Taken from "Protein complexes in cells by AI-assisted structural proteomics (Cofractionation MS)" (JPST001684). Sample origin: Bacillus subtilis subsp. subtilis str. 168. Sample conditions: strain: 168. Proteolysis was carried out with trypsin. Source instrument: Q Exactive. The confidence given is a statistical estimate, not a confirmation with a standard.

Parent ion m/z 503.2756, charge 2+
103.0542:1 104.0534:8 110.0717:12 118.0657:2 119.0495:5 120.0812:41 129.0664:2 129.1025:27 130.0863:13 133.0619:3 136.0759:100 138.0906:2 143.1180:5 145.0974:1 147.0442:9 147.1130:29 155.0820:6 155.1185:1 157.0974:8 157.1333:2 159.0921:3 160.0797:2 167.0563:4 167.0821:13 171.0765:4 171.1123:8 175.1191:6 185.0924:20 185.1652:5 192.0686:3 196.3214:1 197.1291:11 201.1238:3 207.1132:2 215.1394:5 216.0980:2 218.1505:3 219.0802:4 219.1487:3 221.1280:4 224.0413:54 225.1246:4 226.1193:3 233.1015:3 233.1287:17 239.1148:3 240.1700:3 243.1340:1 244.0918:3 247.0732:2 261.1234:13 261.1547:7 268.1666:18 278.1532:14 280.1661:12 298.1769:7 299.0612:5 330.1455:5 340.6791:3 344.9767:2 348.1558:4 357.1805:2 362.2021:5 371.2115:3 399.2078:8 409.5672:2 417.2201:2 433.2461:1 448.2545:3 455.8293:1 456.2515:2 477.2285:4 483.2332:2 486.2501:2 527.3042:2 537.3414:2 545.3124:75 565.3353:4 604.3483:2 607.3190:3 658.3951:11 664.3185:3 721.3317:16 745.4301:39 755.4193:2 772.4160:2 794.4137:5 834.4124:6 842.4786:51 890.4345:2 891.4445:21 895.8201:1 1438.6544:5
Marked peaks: M immonium at 104.0534, y1-H2O at 129.1025, y1-NH3 at 130.0863, Y immonium at 136.0759, GI-CO internal at 143.1180, y1 at 147.1130, PG internal at 155.0820, PS-CO internal at 157.0974, PS-H2O internal at 167.0821, GI internal at 171.1123, PS internal at 185.0924, SL internal at 201.1238, a2 at 233.1287, b2 at 261.1234, LPG internal at 268.1666, y2 at 278.1532, PSL-H2O internal at 280.1661, PSL internal at 298.1769, b3-H2O at 330.1455, b3 at 348.1558, PGIM internal at 399.2078, y4 at 448.2545, y5 at 545.3124, PSLPGI internal at 565.3353, y6 at 658.3951, y7 at 745.4301, y8 at 842.4786
Sequences that fit:
1. YPSLPGIMK | confident
Calculated mass: 1004.5365 Da
Mass error: +0.2 ppm
Taxon: Bacillus subtilis